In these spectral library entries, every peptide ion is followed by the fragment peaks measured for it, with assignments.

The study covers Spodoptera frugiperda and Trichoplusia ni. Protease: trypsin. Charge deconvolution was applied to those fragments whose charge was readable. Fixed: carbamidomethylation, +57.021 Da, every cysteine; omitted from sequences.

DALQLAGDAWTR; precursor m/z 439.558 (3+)
  120.08 -> 7.5
  131.12 -> 3.3
  147.45 -> 4.1
  158.09 -> 6.9 "y1-NH3"
  159.08 -> 21.2 "a2"
  159.09 -> 22.7 "imm. W"
  160.46 -> 3.8
  173.13 -> 5.0
  175.12 -> 27.7 "y1"
  177.47 -> 4.4
  178.21 -> 12.9
  183.15 -> 6.3
  187.07 -> 24.2 "b2"
  197.13 -> 6.2
  211.14 -> 6.6
  213.09 -> 6.8
  242.15 -> 35.4 "LQ internal"
  259.14 -> 5.1 "y2-NH3"
  276.16 -> 35.3 "y2"
  300.15 -> 20.1 "b3"
  378.20 -> 5.2
  411.19 -> 5.4 "b4-NH3"
  428.22 -> 31.2 "b4"
  462.25 -> 60.7 "y3"
  533.28 -> 65.9 "y4"
  541.29 -> 5.8 "b5"
  542.30 -> 6.0
  625.23 -> 7.2
  640.65 -> 5.4
  648.31 -> 16.7 "y5"
  687.33 -> 6.3 "y6-H2O"
  705.33 -> 100.0 "y6"
  776.37 -> 9.1 "y7"
  777.40 -> 5.1
  869.40 -> 4.8
  1265.51 -> 4.7
Probability correct: 0.99

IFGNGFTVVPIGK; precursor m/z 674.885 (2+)
  120.08 -> 24.6 "imm. F"
  121.08 -> 1.4 "imm. F M+1"
  129.10 -> 4.0 "y1-H2O"
  130.09 -> 2.5 "y1-NH3"
  143.12 -> 2.5
  147.11 -> 7.0 "y1"
  182.09 -> 2.1
  183.15 -> 3.8
  204.13 -> 20.1 "y2"
  205.10 -> 2.4 "FG internal"
  213.60 -> 2.1
  233.17 -> 42.2 "a2"
  258.48 -> 2.3
  261.16 -> 17.8 "b2"
  294.18 -> 7.7
  317.22 -> 2.8 "y3"
  318.18 -> 3.4 "b3"
  319.14 -> 3.3
  347.68 -> 2.6
  387.20 -> 3.0
  396.26 -> 4.3 "y4-H2O"
  414.27 -> 100.0 "y4"
  478.21 -> 3.1
  513.34 -> 16.4 "y5"
  559.25 -> 3.0
  612.41 -> 8.5 "y6"
  658.32 -> 2.7
  713.46 -> 17.4 "y7"
  723.37 -> 3.2
  805.39 -> 2.7
  838.40 -> 10.8
  849.85 -> 2.9
  856.88 -> 2.6
  860.53 -> 3.2 "y8"
  917.54 -> 11.3 "y9"
  927.41 -> 3.5
  1071.60 -> 3.9 "y11-NH3"
  1088.61 -> 41.5 "y11"
  1235.69 -> 3.2 "y12"
Probability correct: 0.99